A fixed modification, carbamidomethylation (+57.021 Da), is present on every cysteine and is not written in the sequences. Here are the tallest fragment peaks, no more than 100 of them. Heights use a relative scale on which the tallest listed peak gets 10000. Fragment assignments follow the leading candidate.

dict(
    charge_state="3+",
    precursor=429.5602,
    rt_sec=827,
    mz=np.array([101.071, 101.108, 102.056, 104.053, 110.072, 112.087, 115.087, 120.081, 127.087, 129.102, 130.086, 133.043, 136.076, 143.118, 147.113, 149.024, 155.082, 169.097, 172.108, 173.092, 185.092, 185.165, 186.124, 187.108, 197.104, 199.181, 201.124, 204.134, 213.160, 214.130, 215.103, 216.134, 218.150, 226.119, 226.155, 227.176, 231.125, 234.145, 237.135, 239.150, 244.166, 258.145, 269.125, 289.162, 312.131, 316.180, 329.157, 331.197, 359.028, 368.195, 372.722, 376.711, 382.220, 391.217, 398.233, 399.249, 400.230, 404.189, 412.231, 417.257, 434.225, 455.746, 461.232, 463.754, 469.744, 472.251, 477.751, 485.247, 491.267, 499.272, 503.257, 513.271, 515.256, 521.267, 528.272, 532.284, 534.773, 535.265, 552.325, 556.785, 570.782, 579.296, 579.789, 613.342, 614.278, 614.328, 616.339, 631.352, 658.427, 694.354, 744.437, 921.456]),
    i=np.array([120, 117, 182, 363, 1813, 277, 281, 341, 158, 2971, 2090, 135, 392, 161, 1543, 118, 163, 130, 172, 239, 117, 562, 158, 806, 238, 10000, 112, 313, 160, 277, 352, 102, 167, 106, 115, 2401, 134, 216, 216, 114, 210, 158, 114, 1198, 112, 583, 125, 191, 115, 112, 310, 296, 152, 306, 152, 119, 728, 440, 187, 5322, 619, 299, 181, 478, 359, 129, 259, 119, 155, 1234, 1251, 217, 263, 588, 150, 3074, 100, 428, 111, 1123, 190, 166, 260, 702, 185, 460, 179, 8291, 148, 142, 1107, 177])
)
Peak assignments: 147.113 is y1, 218.150 is y2, 391.217 is y10 3+, 215.103 is b2, 434.225 is b7 2+, 469.744 is b8 2+, 535.265 is b9 2+, 570.782 is b10 2+, 129.102 is y1-H2O, 130.086 is y1-NH3, 201.124 is y2-NH3, 528.272 is y9-NH3 2+, 921.456 is b8-NH3, 461.232 is b8-NH3 2+, 187.108 is a2, 101.108 is Imm-K, 102.056 is Imm-E, 104.053 is Imm-M, 112.087 is Imm-R-NH3
Assignment: DVRENPRAMAK
Probability: 90%
Precursor mass error: +2.1 ppm
Intensity explained: 18%
Measured neutral mass: 1285.659 Da
Order not fixed by the main ion series: R3-R7
Likely interfering peptide: LIVDGRGK (2+, m/z 429.26): 204.134 is y2, 227.176 is b2, 417.257 is y4, 532.284 is y5, 631.352 is y6, 744.437 is y7

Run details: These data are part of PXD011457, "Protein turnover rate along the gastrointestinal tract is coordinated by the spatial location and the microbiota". Species sampled: Mus musculus. Sample details: fraction: SAX fraction pH 11. The proteins had been digested by trypsin. Fragmentation method: HCD.